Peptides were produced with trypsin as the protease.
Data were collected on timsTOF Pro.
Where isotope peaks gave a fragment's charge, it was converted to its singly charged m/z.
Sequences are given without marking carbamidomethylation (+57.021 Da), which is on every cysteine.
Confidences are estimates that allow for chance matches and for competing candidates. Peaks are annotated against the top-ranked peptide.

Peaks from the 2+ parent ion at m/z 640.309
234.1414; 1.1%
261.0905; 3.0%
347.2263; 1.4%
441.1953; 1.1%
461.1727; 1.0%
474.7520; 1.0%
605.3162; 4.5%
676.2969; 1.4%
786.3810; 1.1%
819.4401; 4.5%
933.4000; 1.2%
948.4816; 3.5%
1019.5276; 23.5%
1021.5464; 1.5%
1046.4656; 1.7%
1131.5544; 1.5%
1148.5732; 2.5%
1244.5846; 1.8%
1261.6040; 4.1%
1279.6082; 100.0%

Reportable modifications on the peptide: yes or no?
Yes, report hydroxyisobutyrylation on K5.

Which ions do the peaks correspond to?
{"234.1414": "y2", "347.2263": "y3", "605.3162": "y5", "819.4401": "y6", "948.4816": "y7", "474.7520": "y7^2+", "1019.5276": "y8", "1148.5732": "y9", "261.0905": "b2", "461.1727": "b4", "933.4000": "b7", "1046.4656": "b8", "1131.5544": "y9-NH3", "1279.6082": "p"}

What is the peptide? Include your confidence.
MEAEK(hib)EELSK, 0.90

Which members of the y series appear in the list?
y2, y3, y5, y6, y7, y8 and y9.

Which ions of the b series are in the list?
b2, b4, b7 and b8.

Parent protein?
Rootletin (Crocc, Q8CJ40), residues 1032 to 1041.